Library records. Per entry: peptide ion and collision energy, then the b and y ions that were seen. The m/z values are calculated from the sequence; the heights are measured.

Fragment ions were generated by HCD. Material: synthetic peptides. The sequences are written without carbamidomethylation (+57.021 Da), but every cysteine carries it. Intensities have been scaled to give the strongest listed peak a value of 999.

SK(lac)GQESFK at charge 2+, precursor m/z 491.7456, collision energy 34
147.113	100	y1
288.155	146	b2
294.181	106	y2
345.177	35	b3
381.213	157	y3
448.230	110	y7^2
473.235	10	b4
510.256	97	y4
602.278	12	b5
638.314	40	y5
689.310	4	b6
695.336	999	y6
895.452	52	y7

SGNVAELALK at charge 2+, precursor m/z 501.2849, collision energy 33
145.061	263	b2
147.113	179	y1
259.104	557	b3
260.197	233	y2
331.234	185	y3
358.172	79	b4
372.237	7	y7^2
429.209	16	b5
444.318	212	y4
573.361	293	y5
644.398	999	y6
743.466	259	y7
857.509	84	y8
914.531	49	y9

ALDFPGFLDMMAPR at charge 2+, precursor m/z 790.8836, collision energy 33
175.119	51	y1
185.128	63	b2
272.172	31	y2
300.155	157	b3
343.209	15	y3
567.775	40	y10^2
605.290	59	y5
720.317	999	y6
748.366	59	b7
833.401	26	y7
861.451	101	b8
980.469	35	y8
1037.491	60	y9
1134.543	273	y10

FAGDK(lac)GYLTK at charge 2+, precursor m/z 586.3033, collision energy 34
147.113	178	y1
219.113	350	b2
248.160	261	y2
276.134	38	b3
361.245	210	y3
391.161	36	b4
391.226	62	y6^2
448.740	29	y7^2
477.251	40	y8^2
512.769	75	y9^2
524.308	97	y4
581.329	352	y5
591.277	10	b5
781.445	388	y6
896.472	120	y7
953.494	999	y8
1024.531	426	y9

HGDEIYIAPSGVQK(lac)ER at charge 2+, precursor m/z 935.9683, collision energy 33
175.119	219	y1
195.088	250	b2
304.162	24	y2
310.115	215	b3
439.157	445	b4
504.278	19	y3
552.241	450	b5
632.336	31	y4
715.305	427	b6
788.426	41	y6
828.389	210	b7
875.458	44	y7
899.426	222	b8
972.511	999	y8
1043.548	902	y9
1156.632	505	y10
1319.695	739	y11
1432.779	170	y12
1561.822	122	y13
1676.849	103	y14
1733.870	136	y15

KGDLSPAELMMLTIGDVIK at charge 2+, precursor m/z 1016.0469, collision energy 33
147.113	932	y1
260.197	259	y2
301.151	331	b3
359.265	191	y3
414.235	151	b4
456.245	158	b9^2
501.267	509	b5
531.314	393	y5
587.286	204	b11^2
644.398	305	y6
669.357	230	b7
745.445	363	y7
798.399	425	b8
886.452	999	b17^2
911.483	207	b9
989.570	247	y9
1042.524	589	b10
1120.610	281	y10
1173.564	424	b11
1233.695	198	y11
1286.648	319	b12
1530.827	711	y14
1617.859	266	y15

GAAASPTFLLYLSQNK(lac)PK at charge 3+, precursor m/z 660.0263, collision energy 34
129.066	331	b2
136.074	873	immonium Y
147.113	204	y1
200.103	449	b3
244.166	401	y2
271.140	105	b4
358.172	94	b5
444.282	170	y3
558.325	207	y4
686.383	148	y5
703.341	121	b8
773.415	999	y6
816.425	105	b9
886.499	536	y7
929.509	134	b10
1049.563	583	y8
1162.647	227	y9
1275.731	104	y10

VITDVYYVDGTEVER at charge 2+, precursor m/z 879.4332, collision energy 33
175.119	179	y1
213.160	321	b2
304.162	43	y2
314.207	67	b3
403.230	86	y3
429.234	279	b4
528.303	68	b5
532.273	24	y4
534.254	15	y9^2
633.320	23	y5
690.342	710	y6
805.369	340	y7
904.437	430	y8
1067.500	634	y9
1230.564	999	y10
1329.632	162	y11
1444.659	131	y12
1545.707	262	y13

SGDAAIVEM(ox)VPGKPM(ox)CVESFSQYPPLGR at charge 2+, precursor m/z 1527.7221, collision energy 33
175.119	141	y1
232.140	60	y2
260.088	55	b3
402.162	230	b5
442.277	75	y4
539.330	566	y5
614.314	65	b7
702.393	999	y6

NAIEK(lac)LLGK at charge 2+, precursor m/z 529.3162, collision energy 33
147.113	293	y1
186.087	13	b2
299.171	19	b3
315.713	41	y5^2
428.214	149	b4
430.302	414	y4
628.330	100	b5
630.419	999	y5
943.582	197	y8

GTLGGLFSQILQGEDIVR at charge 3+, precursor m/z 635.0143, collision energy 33
159.076	26	b2
175.119	225	y1
272.160	45	b3
274.187	999	y2
329.182	42	b4
386.203	777	b5
499.287	54	b6
502.298	285	y4
688.362	24	y6
974.531	149	b10

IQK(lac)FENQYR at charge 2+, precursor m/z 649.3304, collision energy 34
175.119	222	y1
242.150	181	b2
338.182	74	y2
428.701	9	y6^2
442.266	132	b3
466.241	43	y3
528.759	27	y7^2
580.284	202	y4
589.334	6	b4
592.788	13	y8^2
709.326	333	y5
856.395	763	y6
1056.511	999	y7
1184.569	66	y8

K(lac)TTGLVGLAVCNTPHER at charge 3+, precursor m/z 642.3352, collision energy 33
175.119	546	y1
221.114	32	y3^2
269.640	130	y4^2
302.171	326	b2
304.162	151	y2
320.164	27	y5^2
336.700	38	b6^2
365.211	99	b7^2
377.186	30	y6^2
403.219	117	b3
421.753	73	b8^2
441.220	131	y3
457.271	49	b9^2
460.240	67	b4
538.273	999	y4
573.324	195	b5
639.321	356	y5
672.393	79	b6
676.841	74	y12^2
729.414	438	b7
753.364	634	y6
842.498	86	b8
913.535	86	b9
1253.606	138	y11